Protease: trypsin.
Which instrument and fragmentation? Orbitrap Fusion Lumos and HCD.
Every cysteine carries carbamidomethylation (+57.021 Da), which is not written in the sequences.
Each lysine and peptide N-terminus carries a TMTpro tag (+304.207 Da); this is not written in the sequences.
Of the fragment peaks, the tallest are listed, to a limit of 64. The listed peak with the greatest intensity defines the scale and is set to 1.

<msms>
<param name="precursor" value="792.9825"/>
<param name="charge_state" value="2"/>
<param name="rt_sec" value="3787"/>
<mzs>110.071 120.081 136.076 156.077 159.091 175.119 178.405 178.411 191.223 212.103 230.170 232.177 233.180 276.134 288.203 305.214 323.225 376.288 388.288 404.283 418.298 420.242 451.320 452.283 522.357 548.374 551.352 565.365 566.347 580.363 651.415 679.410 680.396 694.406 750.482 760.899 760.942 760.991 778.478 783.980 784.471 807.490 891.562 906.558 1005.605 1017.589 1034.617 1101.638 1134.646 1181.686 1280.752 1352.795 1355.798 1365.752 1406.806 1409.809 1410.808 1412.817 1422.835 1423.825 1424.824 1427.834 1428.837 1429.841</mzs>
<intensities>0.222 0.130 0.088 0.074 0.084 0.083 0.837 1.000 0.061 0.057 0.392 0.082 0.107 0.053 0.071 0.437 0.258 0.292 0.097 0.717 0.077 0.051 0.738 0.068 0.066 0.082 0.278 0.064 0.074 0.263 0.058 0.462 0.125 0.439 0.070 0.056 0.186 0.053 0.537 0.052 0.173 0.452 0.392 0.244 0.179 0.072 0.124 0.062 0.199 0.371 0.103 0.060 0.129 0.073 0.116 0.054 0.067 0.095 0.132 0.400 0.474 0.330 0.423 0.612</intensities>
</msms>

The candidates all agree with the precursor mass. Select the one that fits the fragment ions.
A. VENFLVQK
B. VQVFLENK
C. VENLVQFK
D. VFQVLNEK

VFQVLNEK, labeled D. The matched b and y ions number 4 for A, 9 for B, 4 for C and 14 for D.

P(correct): 99%
Peaks accounted for: y1 at 451.320; b1 at 404.283; b4 at 778.478; b3 at 679.410; y4 at 807.490; y3 at 694.406; whole tag at 305.214; b5 at 891.562; y7 at 1181.686; a1 at 376.288; b2 at 551.352; y2 at 580.363; y5 at 906.558; b7 at 1134.646; b6 at 1005.605; precursor-NH3++ at 784.471; imm(F) at 120.081; y6 at 1034.617; y6-NH3 at 1017.589; a4 at 750.482; a3 at 651.415; int. FQ at 276.134; precursor-H2O++ at 783.980